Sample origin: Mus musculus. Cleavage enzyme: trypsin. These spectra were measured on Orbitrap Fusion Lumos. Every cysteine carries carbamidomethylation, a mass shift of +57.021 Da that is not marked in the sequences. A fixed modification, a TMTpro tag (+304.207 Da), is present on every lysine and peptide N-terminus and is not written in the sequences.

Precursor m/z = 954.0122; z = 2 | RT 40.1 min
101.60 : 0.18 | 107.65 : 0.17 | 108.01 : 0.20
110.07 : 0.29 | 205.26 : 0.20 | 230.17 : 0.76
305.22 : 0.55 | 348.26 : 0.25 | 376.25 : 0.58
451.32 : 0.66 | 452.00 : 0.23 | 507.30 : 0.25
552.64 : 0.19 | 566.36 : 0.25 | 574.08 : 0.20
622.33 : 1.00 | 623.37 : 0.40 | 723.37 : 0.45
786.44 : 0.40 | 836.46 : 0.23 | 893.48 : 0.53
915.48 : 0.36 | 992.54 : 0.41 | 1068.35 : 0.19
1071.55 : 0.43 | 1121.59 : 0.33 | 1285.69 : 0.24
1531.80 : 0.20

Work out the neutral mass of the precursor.
Subtract 1.00728 from the m/z and multiply the result by 2: 1906.010 Da.

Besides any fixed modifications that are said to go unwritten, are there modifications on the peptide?
None.

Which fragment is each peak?
* 305.22 = tag ion
* 348.26 = a1
* 376.25 = b1
* 451.32 = y1
* 507.30 = b2
* 566.36 = y2
* 622.33 = b3
* 623.37 = y3
* 723.37 = b4
* 786.44 = y4
* 836.46 = b5
* 893.48 = b6
* 915.48 = y5
* 992.54 = b7
* 1121.59 = b8
* 1285.69 = y9

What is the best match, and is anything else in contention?
AMDTLGVEYGDK 99%

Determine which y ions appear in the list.
y1, y2, y3, y4, y5 and y9.

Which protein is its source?
Guanine nucleotide-binding protein G(o) subunit alpha (Gnao1, P18872), residues 87 to 98.

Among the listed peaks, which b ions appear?
b1, b2, b3, b4, b5, b6, b7 and b8.